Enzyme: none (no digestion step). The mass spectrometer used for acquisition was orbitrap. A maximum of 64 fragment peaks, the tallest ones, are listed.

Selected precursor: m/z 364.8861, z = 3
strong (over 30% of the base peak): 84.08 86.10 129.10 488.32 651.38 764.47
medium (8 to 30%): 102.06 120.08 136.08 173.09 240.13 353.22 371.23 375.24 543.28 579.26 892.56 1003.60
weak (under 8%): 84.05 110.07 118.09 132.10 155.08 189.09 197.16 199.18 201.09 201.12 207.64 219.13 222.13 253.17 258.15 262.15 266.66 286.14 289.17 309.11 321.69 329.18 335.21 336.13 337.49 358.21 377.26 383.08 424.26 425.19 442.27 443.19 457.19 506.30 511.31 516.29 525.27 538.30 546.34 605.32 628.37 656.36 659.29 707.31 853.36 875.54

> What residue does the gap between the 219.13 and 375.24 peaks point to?
For a gap of 156.11, the match is arginine (R), with residue mass 156.10.

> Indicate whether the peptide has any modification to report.
Nope.

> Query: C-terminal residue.
L/I, that is, leucine or isoleucine.

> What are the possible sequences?
#1 AEKLYLRSI, secure

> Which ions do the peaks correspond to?
84.05 (imm E-18), 84.08 (imm K-17), 86.10 (imm L/I), 102.06 (imm E), 132.10 (y1), 136.08 (imm Y), 173.09 (a2), 201.09 (b2), 201.12 (y2-18), 219.13 (y2), 240.13 (EK-18 internal), 258.15 (EK internal), 329.18 (b3), 353.22 (EKL-18 internal), 358.21 (y3-17), 371.23 (EKL internal), 375.24 (y3), 424.26 (b4-18), 442.27 (b4), 488.32 (y4), 511.31 (y8(2+)), 546.34 (LYLR internal), 605.32 (b5), 651.38 (y5), 764.47 (y6), 875.54 (y7-17), 892.56 (y7), 1003.60 (y8-18)